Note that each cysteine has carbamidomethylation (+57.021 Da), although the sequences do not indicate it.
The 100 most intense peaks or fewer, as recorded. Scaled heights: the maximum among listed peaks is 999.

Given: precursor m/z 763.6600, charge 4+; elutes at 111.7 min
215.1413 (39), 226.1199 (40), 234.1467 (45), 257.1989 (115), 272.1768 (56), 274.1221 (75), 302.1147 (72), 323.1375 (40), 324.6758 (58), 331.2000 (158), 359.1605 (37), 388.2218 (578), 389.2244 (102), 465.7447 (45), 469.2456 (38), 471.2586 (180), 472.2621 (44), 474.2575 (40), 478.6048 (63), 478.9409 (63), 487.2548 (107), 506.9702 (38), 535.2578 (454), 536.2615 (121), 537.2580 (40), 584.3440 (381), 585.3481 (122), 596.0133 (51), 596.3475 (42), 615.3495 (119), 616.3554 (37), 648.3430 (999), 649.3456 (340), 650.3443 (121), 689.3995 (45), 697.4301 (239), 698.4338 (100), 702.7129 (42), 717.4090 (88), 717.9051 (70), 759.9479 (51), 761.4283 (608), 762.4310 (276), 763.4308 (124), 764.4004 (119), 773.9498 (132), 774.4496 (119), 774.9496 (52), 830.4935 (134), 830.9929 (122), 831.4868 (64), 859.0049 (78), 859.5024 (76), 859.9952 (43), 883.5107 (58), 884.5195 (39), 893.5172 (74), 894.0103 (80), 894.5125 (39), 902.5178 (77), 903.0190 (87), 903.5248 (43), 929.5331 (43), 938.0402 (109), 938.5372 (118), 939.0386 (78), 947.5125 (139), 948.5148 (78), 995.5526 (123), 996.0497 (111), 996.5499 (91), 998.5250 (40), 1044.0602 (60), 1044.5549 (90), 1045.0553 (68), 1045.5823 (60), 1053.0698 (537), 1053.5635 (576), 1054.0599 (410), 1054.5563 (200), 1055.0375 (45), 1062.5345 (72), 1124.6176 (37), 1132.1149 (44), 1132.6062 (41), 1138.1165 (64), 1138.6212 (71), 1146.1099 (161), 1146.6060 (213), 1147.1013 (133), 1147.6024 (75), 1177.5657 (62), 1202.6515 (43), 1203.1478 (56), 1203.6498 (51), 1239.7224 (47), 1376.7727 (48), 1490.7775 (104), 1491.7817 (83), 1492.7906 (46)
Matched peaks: 234.1467 y2; 257.1989 int KK; 274.1221 int DW-CO; 302.1147 int DW; 324.6758 y6++; 331.2000 y3; 359.1605 b3; 388.2218 y4; 389.2244 y4 isotope; 465.7447 y8-NH3++; 469.2456 b4-H2O; 471.2586 y5-CH4SO; 472.2621 y5-CH4SO isotope; 474.2575 y8++; 478.6048 b13+++; 478.9409 b13+++ isotope; 487.2548 b4; 535.2578 y5; 536.2615 y5 isotope; 584.3440 y6-CH4SO; 585.3481 y6-CH4SO isotope; 615.3495 b5; 616.3554 b5 isotope; 648.3430 y6; 649.3456 y6 isotope; 650.3443 y6 2nd isotope; 697.4301 y7-CH4SO; 698.4338 y7-CH4SO isotope; 717.4090 b13++; 717.9051 b13++ isotope; 761.4283 y7; 762.4310 y7 isotope; 763.4308 y7 2nd isotope; 773.9498 b14++; 774.4496 b14++ isotope; 774.9496 b14++ 2nd isotope; 830.4935 b15++; 830.9929 b15++ isotope; 859.0049 b16++; 859.5024 b16++ isotope; 883.5107 y8-CH4SO; 884.5195 y8-CH4SO isotope; 893.5172 b17-H2O++; 902.5178 b17++; 903.0190 b17++ isotope; 903.5248 b17++ 2nd isotope; 929.5331 b18-NH3++; 938.0402 b18++; 938.5372 b18++ isotope; 939.0386 b18++ 2nd isotope; 947.5125 y8; 948.5148 y8 isotope; 995.5526 b19++; 996.0497 b19++ isotope; 996.5499 b19++ 2nd isotope; 1044.0602 b20-H2O++; 1044.5549 b20-NH3++; 1045.0553 b20-NH3++ isotope; 1053.0698 b20++; 1053.5635 b20++ isotope; 1054.0599 b20++ 2nd isotope; 1054.5563 b20++ 3rd isotope; 1062.5345 y9; 1146.1099 b21++; 1146.6060 b21++ isotope; 1147.1013 b21++ 2nd isotope; 1147.6024 b21++ 3rd isotope; 1177.5657 y10; 1202.6515 b22++; 1203.1478 b22++ isotope; 1203.6498 b22++ 2nd isotope; 1239.7224 b11; 1376.7727 b12
Top candidate: DDKKKPVALLMHGLLGSADDWLLM(+15.99)GPSK (confidence 99%)
PTMs: oxidation on M24 | Error: +5.8 ppm | Explained intensity: 88% | Bond coverage: 19 of 27 | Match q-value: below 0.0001 | Precursor neutral mass: 3050.611 Da

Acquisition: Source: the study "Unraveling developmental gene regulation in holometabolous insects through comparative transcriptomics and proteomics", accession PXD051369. The sample under study is from Bombyx mori. Proteolysis: trypsin. MS2 spectra: HCD, acquired on Orbitrap Exploris 480.